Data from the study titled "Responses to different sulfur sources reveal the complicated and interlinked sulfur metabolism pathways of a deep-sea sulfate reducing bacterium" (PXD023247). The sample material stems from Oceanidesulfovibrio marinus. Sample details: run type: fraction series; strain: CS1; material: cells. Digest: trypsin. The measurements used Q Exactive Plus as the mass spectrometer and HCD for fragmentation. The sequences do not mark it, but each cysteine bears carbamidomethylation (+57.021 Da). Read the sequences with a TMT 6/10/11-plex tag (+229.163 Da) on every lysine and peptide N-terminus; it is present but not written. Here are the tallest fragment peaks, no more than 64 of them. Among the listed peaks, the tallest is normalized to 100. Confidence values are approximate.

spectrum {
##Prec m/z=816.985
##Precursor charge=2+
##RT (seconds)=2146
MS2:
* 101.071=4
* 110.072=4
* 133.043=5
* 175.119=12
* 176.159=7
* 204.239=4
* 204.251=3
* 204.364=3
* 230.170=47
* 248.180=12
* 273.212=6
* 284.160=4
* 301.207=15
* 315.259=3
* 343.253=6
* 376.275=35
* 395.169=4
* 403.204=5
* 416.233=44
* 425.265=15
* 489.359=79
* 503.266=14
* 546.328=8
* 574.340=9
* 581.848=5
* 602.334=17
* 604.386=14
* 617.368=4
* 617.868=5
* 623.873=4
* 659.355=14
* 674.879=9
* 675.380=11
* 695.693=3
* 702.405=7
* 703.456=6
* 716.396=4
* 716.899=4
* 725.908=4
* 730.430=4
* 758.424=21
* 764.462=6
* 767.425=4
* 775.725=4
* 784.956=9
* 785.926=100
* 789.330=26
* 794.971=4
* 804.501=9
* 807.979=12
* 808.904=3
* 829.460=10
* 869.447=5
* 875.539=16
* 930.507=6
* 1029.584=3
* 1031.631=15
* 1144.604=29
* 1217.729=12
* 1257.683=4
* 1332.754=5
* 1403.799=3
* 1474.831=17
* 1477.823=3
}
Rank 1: ADSVGVATVDIK
ID confidence: very high, 99%
Alternatives: none found
Elemental formula: C66[13C]8H127N15[15N]2O23; Monoisotopic mass: 1631.9500 Da; Matched intensity: 56%; Protein: SAF domain-containing protein (DQK91_02520, A0A6P1ZNK7); Residues: 10-21
Labelled peaks:
y1: 376.275
y2: 489.359
y3: 604.386
y4: 703.456
y5: 804.501
y6: 875.539
y8: 1031.631
y10: 1217.729
y11: 1332.754
b1: 301.207
b2: 416.233
b3: 503.266
b4: 602.334
b5: 659.355
b6: 758.424
b7: 829.460
b8: 930.507
b9: 1029.584
b10: 1144.604
b11: 1257.683
a1: 273.212
a4: 574.340
a6: 730.430
parent-H2O 2+: 807.979
intact tag: 230.170